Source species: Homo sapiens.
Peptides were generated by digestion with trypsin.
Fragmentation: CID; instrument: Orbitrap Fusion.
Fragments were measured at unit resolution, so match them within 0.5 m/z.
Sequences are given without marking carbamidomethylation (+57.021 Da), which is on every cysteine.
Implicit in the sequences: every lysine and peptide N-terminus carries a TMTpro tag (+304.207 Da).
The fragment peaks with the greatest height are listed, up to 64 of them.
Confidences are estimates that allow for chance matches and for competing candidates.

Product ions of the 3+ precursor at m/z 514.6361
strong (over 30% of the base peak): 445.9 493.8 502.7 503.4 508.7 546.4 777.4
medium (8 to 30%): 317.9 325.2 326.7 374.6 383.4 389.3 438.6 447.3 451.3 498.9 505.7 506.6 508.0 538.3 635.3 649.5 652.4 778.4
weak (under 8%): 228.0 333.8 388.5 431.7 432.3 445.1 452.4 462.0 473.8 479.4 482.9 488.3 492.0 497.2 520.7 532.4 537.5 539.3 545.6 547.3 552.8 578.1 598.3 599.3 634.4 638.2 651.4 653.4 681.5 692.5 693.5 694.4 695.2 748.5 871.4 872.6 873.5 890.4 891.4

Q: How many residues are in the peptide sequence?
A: Peptide length = 8 residues.

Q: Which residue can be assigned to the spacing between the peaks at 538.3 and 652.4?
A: That is a gap of 114.1, so it matches asparagine (N) (residue mass 114.0).

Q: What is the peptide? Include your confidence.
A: CLAQINSK - 99%

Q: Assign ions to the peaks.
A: [(325.2, "b_3²⁺"), (326.7, "y_3²⁺"), (383.4, "y_4²⁺"), (389.3, "b_4²⁺"), (445.9, "b_5²⁺"), (447.3, "y_5²⁺"), (451.3, "y_1"), (452.4, "y_1 isotope"), (482.9, "y_6²⁺"), (493.8, "b_6-H2O²⁺"), (502.7, "b_6²⁺"), (508.7, "precursor-H2O³⁺"), (538.3, "y_2"), (546.4, "b_7²⁺"), (634.4, "y_3-H2O"), (635.3, "y_3-NH3"), (649.5, "b_3"), (652.4, "y_3"), (653.4, "y_3 isotope"), (777.4, "b_4"), (778.4, "b_4 isotope"), (890.4, "b_5"), (891.4, "b_5 isotope")]

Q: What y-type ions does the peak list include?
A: y1, y2, y3, y4, y5 and y6.

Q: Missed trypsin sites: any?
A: No site was missed.